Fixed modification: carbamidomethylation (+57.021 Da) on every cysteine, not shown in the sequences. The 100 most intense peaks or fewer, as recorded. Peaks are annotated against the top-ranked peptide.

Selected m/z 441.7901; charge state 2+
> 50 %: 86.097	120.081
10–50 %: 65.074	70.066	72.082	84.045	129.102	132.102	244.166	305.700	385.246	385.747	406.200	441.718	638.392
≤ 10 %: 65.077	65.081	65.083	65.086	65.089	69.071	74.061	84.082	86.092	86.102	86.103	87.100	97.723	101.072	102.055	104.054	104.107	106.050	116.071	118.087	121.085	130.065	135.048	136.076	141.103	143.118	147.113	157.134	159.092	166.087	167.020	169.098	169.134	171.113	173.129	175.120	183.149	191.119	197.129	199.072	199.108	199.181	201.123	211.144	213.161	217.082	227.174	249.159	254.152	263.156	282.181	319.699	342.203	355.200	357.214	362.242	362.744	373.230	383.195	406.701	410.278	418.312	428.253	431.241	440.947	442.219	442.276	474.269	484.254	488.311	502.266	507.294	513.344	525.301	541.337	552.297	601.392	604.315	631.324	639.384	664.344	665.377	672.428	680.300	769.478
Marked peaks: y1 +I 132.102, y4 +KDI 488.311, y5 +I 601.392, y6 +A 672.428, y7 +P 769.478, y7²⁺ 385.246, b2 +IP 211.144, b3 +A 282.181, b6 +IKD 638.392, b6²⁺ 319.699, y2-H2O 227.174, y3-H2O 342.203, a2 183.149, int. IKD 357.214, int. PAIK 410.278, int. AIKD 428.253, int. PAIKD 525.301, imm P 70.066, imm K-NH3 84.082, imm L/I 86.097, imm L/I 13C 87.100, y7²⁺ 13C 385.747
Best match: IPAIKDII
Est. probability: 0.98
Lower-ranked matches: none
Calculated mass: 881.5586 Da; Precursor mass error: +8.0 ppm; Share of listed intensity explained: 42%; Bonds covered: 6 of 7; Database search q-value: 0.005; Observed mass: 881.566 Da; Specificity: one end was not made by the enzyme

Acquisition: Biological source: Nematostella vectensis. Sample details: material: whole polyps (3 females pooled); strain: North Carolina population; treatment: control (20 °C, normal conditions). Proteolysis: trypsin. These are HCD spectra acquired on Q Exactive.